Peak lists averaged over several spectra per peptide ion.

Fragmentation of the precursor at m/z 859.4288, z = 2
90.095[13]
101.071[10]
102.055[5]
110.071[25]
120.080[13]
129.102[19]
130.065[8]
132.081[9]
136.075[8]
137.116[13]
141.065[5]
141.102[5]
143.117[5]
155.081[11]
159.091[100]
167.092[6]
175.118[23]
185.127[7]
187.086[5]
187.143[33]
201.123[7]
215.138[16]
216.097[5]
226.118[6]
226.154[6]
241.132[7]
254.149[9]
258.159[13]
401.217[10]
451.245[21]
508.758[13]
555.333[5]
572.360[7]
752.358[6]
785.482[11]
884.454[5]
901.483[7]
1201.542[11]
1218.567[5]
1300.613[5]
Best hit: TLWVSDDAEEQRIR (confidence 0.99)
Elemental formula: C73H116N22O26
Calculated mass: 1716.8431 Da
Protein: 2,3-dihydro-2,3-dihydroxybenzoate dehydrogenase (entA, P15047)
Position in protein: 184-197
Taxon: Escherichia coli
Residues the ladder does not order: T1-L2, S5-D6, A8-E10, Q11-I13
Marked peaks: y1 175.118; y4 572.360; y7 901.483; y7++ 451.245; y8++ 508.758; y10 1218.567; y12++ 752.358; b2 215.138; b3 401.217; y4-NH3 555.333; y7-NH3 884.454; y10-NH3 1201.542; y11-NH3 1300.613; a2 187.143; immonium Q 101.071; immonium E 102.055; immonium W 159.091

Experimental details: Organism of origin: Escherichia coli. Fragmentation by HCD.